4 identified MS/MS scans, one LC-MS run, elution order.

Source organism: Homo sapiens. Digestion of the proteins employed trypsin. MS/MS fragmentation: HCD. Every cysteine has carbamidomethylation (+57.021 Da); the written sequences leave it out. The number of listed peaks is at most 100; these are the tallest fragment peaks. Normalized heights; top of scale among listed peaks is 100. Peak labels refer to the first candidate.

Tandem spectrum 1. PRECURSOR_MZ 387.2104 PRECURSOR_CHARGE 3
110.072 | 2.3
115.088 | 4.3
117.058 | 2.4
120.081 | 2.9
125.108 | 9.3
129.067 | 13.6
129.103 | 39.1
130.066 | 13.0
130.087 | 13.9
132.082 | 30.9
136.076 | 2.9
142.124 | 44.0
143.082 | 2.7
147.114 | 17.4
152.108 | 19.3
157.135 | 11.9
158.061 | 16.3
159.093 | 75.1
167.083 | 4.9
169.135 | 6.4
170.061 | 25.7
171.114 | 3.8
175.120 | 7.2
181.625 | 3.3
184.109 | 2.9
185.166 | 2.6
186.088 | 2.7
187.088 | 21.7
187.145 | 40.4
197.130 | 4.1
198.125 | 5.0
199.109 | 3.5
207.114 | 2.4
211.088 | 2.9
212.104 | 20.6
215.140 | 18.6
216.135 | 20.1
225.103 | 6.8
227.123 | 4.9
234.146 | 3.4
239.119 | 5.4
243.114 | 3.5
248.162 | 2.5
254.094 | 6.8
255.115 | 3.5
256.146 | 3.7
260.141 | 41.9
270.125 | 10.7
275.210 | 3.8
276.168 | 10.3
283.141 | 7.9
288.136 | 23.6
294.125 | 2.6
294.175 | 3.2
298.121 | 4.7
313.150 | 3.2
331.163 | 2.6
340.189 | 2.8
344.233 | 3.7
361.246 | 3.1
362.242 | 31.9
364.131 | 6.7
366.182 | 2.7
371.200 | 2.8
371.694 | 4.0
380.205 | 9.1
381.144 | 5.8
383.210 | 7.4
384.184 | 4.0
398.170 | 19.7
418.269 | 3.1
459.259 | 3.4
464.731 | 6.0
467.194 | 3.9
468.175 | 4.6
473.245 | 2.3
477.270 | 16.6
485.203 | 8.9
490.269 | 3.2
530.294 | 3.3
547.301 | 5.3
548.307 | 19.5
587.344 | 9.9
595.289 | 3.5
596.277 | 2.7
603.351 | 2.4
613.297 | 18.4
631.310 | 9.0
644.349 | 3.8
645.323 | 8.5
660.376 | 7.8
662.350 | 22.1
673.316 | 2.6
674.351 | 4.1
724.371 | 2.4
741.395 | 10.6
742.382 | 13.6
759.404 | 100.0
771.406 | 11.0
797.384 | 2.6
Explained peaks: 147.114 y1 +K, 275.210 y2 +K, 362.242 y3 +S, 181.625 y3++, 477.270 y4 +D, 548.307 y5 +A, 662.350 y6 +N, 759.404 y7 +P, 380.205 y7++, 473.245 y8++ +W, 215.140 b2 +LT, 129.103 y1-H2O, 130.087 y1-NH3, 344.233 y3-H2O, 459.259 y4-H2O, 530.294 y5-H2O, 645.323 y6-NH3, 741.395 y7-H2O, 742.382 y7-NH3, 371.200 y7-H2O++, 371.694 y7-NH3++, 464.731 y8-NH3++, 197.130 b2-H2O, 383.210 b3-H2O, 595.289 b5-NH3, 187.145 a2, 184.109 int. PN-CO, 186.088 int. NA, 198.125 int. SK-H2O, 212.104 int. PN, 216.135 int. SK, 260.141 int. TW-CO, 270.125 int. TW-H2O, 283.141 int. PNA, 288.136 int. TW, 313.150 int. DSK-H2O, 331.163 int. DSK, 398.170 int. PNAD, 485.203 int. PNADS, 613.297 int. PNADSK, 159.093 imm W
Best match: LTWPNADSKK
Assignment confidence: 99%
Elemental formula: C52H82N14O16
Backbone bonds with an ion: 8 of 9
Residues the ladder does not order: L1-T2

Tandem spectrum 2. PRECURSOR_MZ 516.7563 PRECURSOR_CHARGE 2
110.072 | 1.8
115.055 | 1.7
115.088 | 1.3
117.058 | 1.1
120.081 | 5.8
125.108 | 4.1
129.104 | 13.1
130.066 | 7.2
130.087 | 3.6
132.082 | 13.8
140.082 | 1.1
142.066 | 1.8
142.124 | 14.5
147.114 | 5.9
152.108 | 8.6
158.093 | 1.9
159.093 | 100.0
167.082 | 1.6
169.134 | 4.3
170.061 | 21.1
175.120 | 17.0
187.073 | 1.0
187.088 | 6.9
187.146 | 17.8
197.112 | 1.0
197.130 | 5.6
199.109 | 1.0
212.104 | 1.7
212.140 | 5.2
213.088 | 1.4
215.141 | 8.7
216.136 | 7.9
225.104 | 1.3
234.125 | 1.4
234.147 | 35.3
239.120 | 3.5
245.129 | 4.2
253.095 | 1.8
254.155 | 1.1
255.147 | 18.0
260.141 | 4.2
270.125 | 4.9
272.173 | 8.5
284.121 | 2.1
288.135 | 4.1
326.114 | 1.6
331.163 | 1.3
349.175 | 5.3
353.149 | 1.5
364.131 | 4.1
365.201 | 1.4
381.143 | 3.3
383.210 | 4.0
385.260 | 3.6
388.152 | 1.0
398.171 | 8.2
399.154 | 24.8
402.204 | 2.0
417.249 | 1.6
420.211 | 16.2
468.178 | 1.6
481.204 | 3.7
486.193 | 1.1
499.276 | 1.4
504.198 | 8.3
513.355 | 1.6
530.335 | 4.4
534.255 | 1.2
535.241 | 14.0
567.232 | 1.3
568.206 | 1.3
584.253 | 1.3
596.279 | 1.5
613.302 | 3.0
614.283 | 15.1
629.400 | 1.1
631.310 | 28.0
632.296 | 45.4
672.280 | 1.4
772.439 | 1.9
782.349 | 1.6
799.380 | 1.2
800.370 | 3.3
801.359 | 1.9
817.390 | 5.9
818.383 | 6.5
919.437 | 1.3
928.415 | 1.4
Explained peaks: 147.114 y1 +K, 234.147 y2 +S, 349.175 y3 +D, 420.211 y4 +A, 535.241 y5 +N(+0.98), 632.296 y6 +P, 818.383 y7 +W, 215.141 b2 +LT, 613.302 b5 +WPN(+0.98), 129.104 y1-H2O, 130.087 y1-NH3, 216.136 y2-H2O, 331.163 y3-H2O, 402.204 y4-H2O, 614.283 y6-H2O, 800.370 y7-H2O, 197.130 b2-H2O, 383.210 b3-H2O, 596.279 b5-NH3, 782.349 b7-NH3, 187.146 a2, 187.073 int. N(+0.98)A, 213.088 int. PN(+0.98), 260.141 int. TW-CO, 270.125 int. TW-H2O, 288.135 int. TW, 399.154 int. PN(+0.98)AD, 159.093 imm W
Best match: LTWPN(+0.98)ADSK
Assignment confidence: 99%
Elemental formula: C46H69N11O16
Backbone bonds with an ion: 7 of 8
Residues the ladder does not order: L1-T2

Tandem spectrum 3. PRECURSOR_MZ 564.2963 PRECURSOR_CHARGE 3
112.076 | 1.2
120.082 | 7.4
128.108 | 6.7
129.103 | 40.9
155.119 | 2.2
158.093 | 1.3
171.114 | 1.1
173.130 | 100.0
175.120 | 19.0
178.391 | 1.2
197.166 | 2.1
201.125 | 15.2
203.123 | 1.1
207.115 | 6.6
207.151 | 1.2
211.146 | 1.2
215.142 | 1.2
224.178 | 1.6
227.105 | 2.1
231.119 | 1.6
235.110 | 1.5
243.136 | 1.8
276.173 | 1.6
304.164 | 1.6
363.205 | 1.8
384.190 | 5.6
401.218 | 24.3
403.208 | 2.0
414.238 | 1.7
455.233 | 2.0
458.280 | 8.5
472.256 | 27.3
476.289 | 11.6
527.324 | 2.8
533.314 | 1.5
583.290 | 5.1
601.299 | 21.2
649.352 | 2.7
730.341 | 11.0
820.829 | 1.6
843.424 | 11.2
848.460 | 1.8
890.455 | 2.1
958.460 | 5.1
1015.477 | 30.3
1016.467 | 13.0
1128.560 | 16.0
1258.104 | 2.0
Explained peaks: 175.120 y1 +R, 304.164 y2 +E, 401.218 y3 +P, 472.256 y4 +A, 601.299 y5 +E, 730.341 y6 +E, 843.424 y7 +L, 958.460 y8 +D, 1015.477 y9 +G, 1128.560 y10 +L, 201.125 b2 +TV, 848.460 b8, 158.093 y1-NH3, 384.190 y3-NH3, 455.233 y4-NH3, 583.290 y5-H2O, 173.130 a2, 171.114 int. LG, 207.115 int. SF-CO, 215.142 int. LE-CO, 227.105 int. PE, 235.110 int. SF, 243.136 int. LE, 276.173 int. FK, 363.205 int. SFK, 414.238 int. KLGD, 476.289 int. SFKL, 120.082 imm F
Best match: TVSFKLGDLEEAPER
Assignment confidence: 99%
Elemental formula: C74H119N19O26
Backbone bonds with an ion: 11 of 14
Residues the ladder does not order: T1-V2, S3-K5

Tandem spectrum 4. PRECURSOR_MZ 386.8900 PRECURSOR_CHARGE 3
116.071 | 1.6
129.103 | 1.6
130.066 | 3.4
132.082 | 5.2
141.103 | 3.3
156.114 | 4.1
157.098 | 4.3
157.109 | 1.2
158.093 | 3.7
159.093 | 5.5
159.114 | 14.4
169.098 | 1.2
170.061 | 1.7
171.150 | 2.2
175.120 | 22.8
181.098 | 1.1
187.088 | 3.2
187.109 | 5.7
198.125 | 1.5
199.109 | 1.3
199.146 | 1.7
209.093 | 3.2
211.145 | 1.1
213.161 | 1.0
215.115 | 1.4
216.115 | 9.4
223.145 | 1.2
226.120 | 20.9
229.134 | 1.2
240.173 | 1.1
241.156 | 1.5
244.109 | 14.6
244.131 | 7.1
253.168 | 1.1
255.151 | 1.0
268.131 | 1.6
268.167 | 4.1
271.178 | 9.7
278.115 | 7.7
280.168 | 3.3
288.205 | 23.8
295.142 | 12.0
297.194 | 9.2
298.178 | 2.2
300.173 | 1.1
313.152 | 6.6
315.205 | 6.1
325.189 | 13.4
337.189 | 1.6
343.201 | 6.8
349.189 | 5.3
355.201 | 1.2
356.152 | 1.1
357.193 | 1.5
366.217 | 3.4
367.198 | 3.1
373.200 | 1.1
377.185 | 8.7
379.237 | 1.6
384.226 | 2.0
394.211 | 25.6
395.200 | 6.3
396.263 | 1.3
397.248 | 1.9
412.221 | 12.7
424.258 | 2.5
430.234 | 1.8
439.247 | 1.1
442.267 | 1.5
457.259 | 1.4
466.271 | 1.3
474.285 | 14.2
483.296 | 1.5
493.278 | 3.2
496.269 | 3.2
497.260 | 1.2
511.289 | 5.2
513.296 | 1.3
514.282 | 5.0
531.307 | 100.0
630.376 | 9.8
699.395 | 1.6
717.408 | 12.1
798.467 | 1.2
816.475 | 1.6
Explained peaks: 175.120 y1 +R, 288.205 y2 +L, 474.285 y3 +W, 531.307 y4 +G, 630.376 y5 +V, 717.408 y6 +S, 816.475 y7 +V, 157.098 b2 +VG, 244.131 b3 +S, 343.201 b4 +V, 442.267 b5 +V, 157.109 y1-H2O, 158.093 y1-NH3, 271.178 y2-NH3, 457.259 y3-NH3, 229.134 y3-NH3++, 513.296 y4-H2O, 514.282 y4-NH3, 699.395 y6-H2O, 798.467 y7-H2O, 493.278 y9-NH3++, 226.120 b3-H2O, 325.189 b4-H2O, 424.258 b5-H2O, 511.289 b6-H2O, 129.103 a2, 315.205 a4, 159.114 int. SV-CO, 169.098 int. SV-H2O, 171.150 int. VV-CO, 187.109 int. SV, 199.146 int. VV, 216.115 int. GW-CO, 244.109 int. GW, 300.173 int. WL, 357.193 int. GWL, 159.093 imm W
Best match: VGSVVSVGWLR
Assignment confidence: 90%
Elemental formula: C53H87N15O14
Backbone bonds with an ion: 9 of 10
Residues the ladder does not order: V1-G2